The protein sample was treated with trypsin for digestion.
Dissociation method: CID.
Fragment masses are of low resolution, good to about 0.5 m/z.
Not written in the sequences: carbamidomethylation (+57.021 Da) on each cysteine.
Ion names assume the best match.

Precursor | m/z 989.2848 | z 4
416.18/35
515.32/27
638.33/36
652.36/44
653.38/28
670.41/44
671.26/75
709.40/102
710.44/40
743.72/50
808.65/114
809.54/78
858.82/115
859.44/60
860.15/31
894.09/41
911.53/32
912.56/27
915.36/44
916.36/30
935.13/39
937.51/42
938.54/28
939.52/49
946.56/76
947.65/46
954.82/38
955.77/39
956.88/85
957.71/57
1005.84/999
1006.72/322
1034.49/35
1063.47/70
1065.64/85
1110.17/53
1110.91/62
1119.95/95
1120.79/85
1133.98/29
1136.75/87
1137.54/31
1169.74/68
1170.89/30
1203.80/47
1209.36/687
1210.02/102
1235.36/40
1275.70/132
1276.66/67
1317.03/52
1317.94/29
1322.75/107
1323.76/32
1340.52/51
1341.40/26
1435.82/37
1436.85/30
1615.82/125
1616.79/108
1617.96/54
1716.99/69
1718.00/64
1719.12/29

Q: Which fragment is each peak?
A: y_4 = 416.18; y_5 = 515.32; b_13++ = 638.33; y_6 = 652.36; y_7 = 709.40; y_7 iso1 = 710.44; y_8 = 808.65; b_17++ or y_16++ = 858.82; b_9 = 911.53; y_9 = 937.51; y_9 iso1 = 938.54; y_18++ = 956.88; y_19++ = 1005.84; y_10 = 1065.64; b_22++ or y_21++ = 1119.95; y_11 = 1136.75; y_22++ = 1169.74; b_24++ = 1203.80; y_35+++ = 1209.36; y_23++ = 1235.36; b_13 = 1275.70; b_13 iso1 = 1276.66; y_12 = 1322.75; y_12 iso1 = 1323.76; y_13 = 1435.82; y_13 iso1 = 1436.85; y_16 = 1716.99; y_16 iso1 = 1718.00

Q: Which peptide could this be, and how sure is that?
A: NSKPEAGARPPAVPIMVNDPPVPALLWAQEVGHVLAGR - 99%

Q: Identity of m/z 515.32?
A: Ion: y_5. m/z: 515.32. Corresponds to the last 5 residues (VLAGR), charge 1+.

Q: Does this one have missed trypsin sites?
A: Missed cleavages: none.

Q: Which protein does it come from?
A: Seipin (Bscl2, A0A0R4J225, Mus musculus), residues 46 to 83.